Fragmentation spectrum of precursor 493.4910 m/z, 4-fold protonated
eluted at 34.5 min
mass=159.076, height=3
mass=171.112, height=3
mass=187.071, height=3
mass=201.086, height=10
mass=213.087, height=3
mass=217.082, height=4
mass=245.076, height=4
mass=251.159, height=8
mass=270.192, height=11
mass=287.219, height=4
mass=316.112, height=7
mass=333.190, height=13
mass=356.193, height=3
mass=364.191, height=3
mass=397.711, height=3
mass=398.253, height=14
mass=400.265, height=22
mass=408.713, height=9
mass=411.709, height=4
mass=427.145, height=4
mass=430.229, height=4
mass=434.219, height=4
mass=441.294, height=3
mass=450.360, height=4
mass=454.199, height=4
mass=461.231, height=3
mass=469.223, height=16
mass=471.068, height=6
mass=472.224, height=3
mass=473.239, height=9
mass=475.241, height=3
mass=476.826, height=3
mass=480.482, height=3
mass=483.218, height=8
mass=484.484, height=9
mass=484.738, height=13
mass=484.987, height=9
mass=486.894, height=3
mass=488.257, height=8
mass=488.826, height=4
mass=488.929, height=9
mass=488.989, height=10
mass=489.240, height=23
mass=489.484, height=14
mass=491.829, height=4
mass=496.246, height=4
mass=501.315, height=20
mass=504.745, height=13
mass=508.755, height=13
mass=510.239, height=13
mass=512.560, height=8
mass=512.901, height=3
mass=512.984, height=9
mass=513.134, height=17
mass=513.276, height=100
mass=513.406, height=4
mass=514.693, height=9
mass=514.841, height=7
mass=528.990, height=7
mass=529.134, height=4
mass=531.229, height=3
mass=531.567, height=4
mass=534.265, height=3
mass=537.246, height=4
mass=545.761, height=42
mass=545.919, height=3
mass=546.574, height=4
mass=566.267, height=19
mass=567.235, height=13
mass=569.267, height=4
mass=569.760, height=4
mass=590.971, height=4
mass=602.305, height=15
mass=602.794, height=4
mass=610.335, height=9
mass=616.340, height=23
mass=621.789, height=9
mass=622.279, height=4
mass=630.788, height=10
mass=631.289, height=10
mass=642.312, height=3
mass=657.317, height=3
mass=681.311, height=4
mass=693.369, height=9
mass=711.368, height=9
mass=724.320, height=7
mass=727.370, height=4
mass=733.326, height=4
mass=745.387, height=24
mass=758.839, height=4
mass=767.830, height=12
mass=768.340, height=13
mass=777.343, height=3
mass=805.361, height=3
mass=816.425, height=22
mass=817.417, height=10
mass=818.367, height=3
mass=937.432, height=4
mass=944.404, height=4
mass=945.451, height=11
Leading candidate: RIQDPTEDAEAEDTPRK
Match confidence: 0.99
PTMs: none; Molecular formula: C80H131N25O33; Precursor mass error: +0.4 ppm; Bonds covered: 13 of 16; Source protein: Histone-lysine N-methyltransferase NSD2 (NSD2, O96028); Protein positions: 531-547; Taxon: Homo sapiens; Neutral mass: 1969.935 Da; Order not fixed by the main ion series: R1-I2, P15-K17
Matched peaks: b4 513.276 | y6 745.387 | precursor-NH3 4+ 489.240 | y5 616.340 | y7 816.425 | y3 400.265 | y4 501.315 | y10 2+ 566.267 | b8-H2O 2+ 469.223 | b3 398.253 | y9 2+ 508.755 | b9-H2O 2+ 504.745 | b2 270.192 | y8 945.451 | y11 2+ iso1 631.289 | internal AE 201.086 | precursor-H2O 4+ 488.989 | y11 2+ 630.788 | y11-H2O 2+ 621.789 | y7 2+ 408.713 | b6-H2O 693.369 | b6 711.368 | y8 2+ 473.239 | b5 610.335 | y4 2+ 251.159 | internal EDA 316.112 | y6-H2O 727.370 | b8-H2O 937.432 | b10-H2O 2+ 569.267 | internal ED 245.076 | b10-NH3 2+ 569.760 | y12 2+ 681.311 | b4-NH3 496.246 | b7-H2O 2+ 411.709 | y11-NH3 2+ 622.279 | internal DT 217.082 | internal DA-CO 159.076 | y13 3+ 486.894 | b14-H2O 2+ 777.343 | internal DP 213.087 | y6-H2O 2+ 364.191 | b6 2+ 356.193 | internal DA 187.071

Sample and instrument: Taxon: Homo sapiens. Experimental condition: strain: NB4; material: cells; medium: RPMI-1640; method: label-free nanoLC-MS/MS, Q Exactive, Top10 HCD. The protein sample was treated with trypsin for digestion. Fragmentation type: HCD.